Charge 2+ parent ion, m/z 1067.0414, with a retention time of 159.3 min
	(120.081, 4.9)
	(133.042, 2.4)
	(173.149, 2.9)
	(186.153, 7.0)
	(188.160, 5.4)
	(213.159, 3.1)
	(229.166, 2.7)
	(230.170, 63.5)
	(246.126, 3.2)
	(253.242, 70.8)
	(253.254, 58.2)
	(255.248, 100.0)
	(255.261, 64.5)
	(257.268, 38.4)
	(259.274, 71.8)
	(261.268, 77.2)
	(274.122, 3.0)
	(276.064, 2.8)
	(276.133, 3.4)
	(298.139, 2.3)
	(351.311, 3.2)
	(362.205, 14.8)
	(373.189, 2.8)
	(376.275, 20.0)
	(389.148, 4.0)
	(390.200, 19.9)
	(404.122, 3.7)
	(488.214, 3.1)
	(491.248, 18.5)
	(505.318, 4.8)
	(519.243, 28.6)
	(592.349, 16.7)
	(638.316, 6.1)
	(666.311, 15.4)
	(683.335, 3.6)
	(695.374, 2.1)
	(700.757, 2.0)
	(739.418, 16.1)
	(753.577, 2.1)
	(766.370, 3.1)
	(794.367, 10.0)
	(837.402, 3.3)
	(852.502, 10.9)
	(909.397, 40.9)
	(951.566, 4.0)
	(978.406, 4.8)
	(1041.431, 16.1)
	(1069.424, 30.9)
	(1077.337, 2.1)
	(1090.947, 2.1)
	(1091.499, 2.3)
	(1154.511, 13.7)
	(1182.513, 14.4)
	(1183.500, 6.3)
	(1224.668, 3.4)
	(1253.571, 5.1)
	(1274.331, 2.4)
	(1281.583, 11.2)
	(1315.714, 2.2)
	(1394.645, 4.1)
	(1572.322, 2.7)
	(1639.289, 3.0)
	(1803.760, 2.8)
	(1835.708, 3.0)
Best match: (tmt)-C(cam)EFQDC(cam)LVLFSEK(tmt)
Assignment confidence: 99%
Next best: nothing close
Monoisotopic mass: 2132.0688 Da
Mass error: -0.3 ppm
Matched intensity: 41%
Cleavages seen: 12 of 12
Protein match: Chaperonin GroEL (MGAL_10B065034, A0A8B6GSX9)
Position in protein: 235-247
Protein's organism: Mytilus galloprovincialis
Observed mass: 2132.068 Da
Stretches of unproven order: none
Peak labels:
- whole tag, 230.170
- b5, 909.397
- b6, 1069.424
- b2, 519.243
- y1, 376.275
- b1, 390.200
- a2, 491.248
- y3, 592.349
- y4, 739.418
- a6, 1041.431
- b3, 666.311
- a1, 362.205
- b7, 1182.513
- a7, 1154.511
- b8, 1281.583
- y5, 852.502
- b4, 794.367
- a3, 638.316
- imm. F, 120.081
- y2, 505.318
- y6, 951.566
- internal-DC(cam)L, 389.148
- internal-QDC(cam), 404.122
- internal-DC(cam)LV, 488.214
- a4, 766.370
- internal-C(cam)LV, 373.189
- imm. C(cam), 133.042

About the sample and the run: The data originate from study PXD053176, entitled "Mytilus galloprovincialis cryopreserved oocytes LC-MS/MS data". The origin of the sample is Mytilus galloprovincialis. Enzyme used for proteolysis: trypsin. The peptides were measured on LTQ Orbitrap Elite.